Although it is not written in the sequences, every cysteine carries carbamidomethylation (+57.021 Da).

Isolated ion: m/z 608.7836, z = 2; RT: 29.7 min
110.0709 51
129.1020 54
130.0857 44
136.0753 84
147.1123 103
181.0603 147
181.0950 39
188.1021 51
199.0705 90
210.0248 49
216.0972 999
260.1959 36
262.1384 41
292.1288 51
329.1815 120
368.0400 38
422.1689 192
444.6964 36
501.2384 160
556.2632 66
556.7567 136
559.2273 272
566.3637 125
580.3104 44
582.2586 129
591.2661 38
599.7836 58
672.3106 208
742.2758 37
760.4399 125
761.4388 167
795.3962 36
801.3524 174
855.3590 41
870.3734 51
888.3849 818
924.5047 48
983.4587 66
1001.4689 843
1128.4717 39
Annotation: {"147.11": "y1 +K", "262.14": "y2 +D", "422.17": "y3 +C", "559.23": "y4 +H", "672.31": "y5 +L", "801.35": "y6 +E", "888.38": "y7 +S", "444.70": "y7^2", "1001.47": "y8 +L", "501.24": "y8^2", "216.10": "b2 +SQ", "329.18": "b3 +L", "795.40": "b7", "129.10": "y1-H2O", "130.09": "y1-NH3", "870.37": "y7-H2O", "983.46": "y8-H2O", "556.26": "y9-H2O^2", "556.76": "y9-NH3^2", "199.07": "b2-NH3", "188.10": "a2", "599.78": "precursor-H2O^2", "110.07": "imm H"}
Peptide matches:
- SQLSELHCDK, 99%
Modifications: only the fixed ones
Backbone bonds with an ion: 8 of 9
Protein: Hemoglobin subunit delta (HBD, P02042)
Species: Homo sapiens
Termini: one end was not made by the enzyme

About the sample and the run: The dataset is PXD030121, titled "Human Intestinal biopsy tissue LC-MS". The biological source of the sample is Homo sapiens. Sample conditions: material: colon biopsy tissue; clinical group: severe ulcerative colitis; treatment: none (no infliximab history). Proteolysis: trypsin. Which instrument and fragmentation? Orbitrap Exploris 480 and HCD.